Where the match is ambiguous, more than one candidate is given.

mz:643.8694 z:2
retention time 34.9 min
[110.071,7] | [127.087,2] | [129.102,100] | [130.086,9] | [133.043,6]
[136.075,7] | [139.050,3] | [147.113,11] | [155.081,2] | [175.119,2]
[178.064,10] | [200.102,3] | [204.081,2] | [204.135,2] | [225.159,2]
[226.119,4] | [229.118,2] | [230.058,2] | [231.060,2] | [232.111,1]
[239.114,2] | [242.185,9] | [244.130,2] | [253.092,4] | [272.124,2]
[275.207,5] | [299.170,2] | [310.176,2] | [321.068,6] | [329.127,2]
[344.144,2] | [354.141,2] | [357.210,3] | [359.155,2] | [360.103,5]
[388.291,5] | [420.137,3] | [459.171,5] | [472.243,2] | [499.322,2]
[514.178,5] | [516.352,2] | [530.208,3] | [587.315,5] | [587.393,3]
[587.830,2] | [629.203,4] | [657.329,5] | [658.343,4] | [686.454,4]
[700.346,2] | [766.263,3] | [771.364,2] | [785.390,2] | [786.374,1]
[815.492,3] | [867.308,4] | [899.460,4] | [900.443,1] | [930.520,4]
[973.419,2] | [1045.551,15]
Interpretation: LKDDEVAQLKK
Conf.: 0.99
Alternatives: n/a
Calculated monoisotopic mass: 1285.7242 Da | Error: +0.1 ppm | Bond coverage: 9 of 10 | Source protein: L-lactate dehydrogenase B chain (LDHB, P07195) | Location: 309-319 | Protein's organism: Homo sapiens | Order not shown by the fragments: L1-K2
Peak identities: 129.102 y1-18; 1045.551 y9; 147.113 y1; 130.086 y1-17; 242.185 b2; 459.171 internal DDEV; 388.291 y3; 275.207 y2; 360.103 internal DDE; 930.520 y8; 899.460 b8; 686.454 y6; 357.210 b3; 815.492 y7; 587.393 y5; 225.159 b2-17; 700.346 b6; 516.352 y4; 299.170 internal VAQ; 359.155 internal KDD; 472.243 b4; 344.144 internal DEV; 499.322 y4-17

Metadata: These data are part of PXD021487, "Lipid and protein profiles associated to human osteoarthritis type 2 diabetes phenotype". The sample material stems from Homo sapiens. Human articular cartilage from osteoarthritis patients with or without type 2 diabetes was profiled to find protein (and lipid) differences linked to the metabolic osteoarthritis/diabetes phenotype. The proteomic part uses label-free shotgun LC-MS/MS of cartilage digests. The sample: material: cartilage tissue; clinical group: osteoarthritis; extract: tryptic peptide digest. Proteolysis: trypsin. MS/MS on Q Exactive, fragmentation by HCD.